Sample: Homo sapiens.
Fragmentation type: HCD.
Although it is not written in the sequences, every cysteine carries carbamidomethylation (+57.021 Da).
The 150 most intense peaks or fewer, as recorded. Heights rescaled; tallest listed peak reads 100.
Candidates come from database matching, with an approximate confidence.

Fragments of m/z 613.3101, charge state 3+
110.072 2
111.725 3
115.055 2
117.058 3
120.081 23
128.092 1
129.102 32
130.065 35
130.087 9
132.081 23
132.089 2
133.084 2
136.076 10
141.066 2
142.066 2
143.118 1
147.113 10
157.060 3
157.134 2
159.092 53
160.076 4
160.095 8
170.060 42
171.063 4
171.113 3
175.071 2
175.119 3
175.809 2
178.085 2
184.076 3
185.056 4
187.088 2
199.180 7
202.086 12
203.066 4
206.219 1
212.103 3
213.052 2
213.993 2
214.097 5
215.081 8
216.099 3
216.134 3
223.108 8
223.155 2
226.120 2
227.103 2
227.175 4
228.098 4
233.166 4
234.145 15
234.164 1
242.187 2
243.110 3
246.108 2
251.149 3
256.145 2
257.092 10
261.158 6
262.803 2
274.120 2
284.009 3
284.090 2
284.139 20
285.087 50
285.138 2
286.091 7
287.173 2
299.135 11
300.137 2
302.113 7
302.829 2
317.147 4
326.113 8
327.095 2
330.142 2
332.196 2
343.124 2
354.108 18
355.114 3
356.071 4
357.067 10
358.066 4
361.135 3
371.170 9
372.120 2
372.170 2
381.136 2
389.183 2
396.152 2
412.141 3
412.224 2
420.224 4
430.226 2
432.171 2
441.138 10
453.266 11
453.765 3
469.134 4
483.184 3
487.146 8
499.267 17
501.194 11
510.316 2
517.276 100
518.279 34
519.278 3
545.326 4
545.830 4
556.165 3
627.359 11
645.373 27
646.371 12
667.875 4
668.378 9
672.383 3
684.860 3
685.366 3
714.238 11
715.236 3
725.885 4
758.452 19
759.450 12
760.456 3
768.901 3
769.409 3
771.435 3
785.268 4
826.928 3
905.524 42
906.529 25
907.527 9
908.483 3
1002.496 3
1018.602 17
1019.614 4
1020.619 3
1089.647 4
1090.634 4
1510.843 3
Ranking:
#1 WDSDSGTAIFLKPWSK (0.99)
Mass error: +2.1 ppm
Bond coverage: 11 of 15
Protein's organism: Homo sapiens
Peak labels: 147.113 = y1 | 234.145 = y2 | 420.224 = y3 | 517.276 = y4 | 645.373 = y5 | 758.452 = y6 | 905.524 = y7 | 453.266 = y7++ | 1018.602 = y8 | 1089.647 = y9 | 545.326 = y9++ | 667.875 = y12++ | 768.901 = y14++ | 302.113 = b2 | 129.102 = y1-H2O | 130.087 = y1-NH3 | 216.134 = y2-H2O | 499.267 = y4-H2O | 627.359 = y5-H2O | 274.120 = a2 | 175.071 = internal DS-CO | 185.056 = internal DS-H2O | 203.066 = internal DS | 228.098 = internal SGT-H2O | 233.166 = internal IF-CO | 242.187 = internal LK | 246.108 = internal SGT | 256.145 = internal PW-CO | 261.158 = internal IF | 284.139 = internal PW | 317.147 = internal SGTA | 332.196 = internal AIF | 361.135 = internal DSGT | 371.170 = internal PWS | 120.081 = imm F | 159.092 = imm W | 160.095 = imm W iso1 | 372.170 = internal PWS iso1 | 453.765 = y7++ iso1 | 518.279 = y4 iso1 | 519.278 = y4 iso2 | 545.830 = y9++ iso1 | 646.371 = y5 iso1 | 759.450 = y6 iso1 | 760.456 = y6 iso2 | 769.409 = y14++ iso1 | 906.529 = y7 iso1 | 907.527 = y7 iso2 | 1019.614 = y8 iso1 | 1020.619 = y8 iso2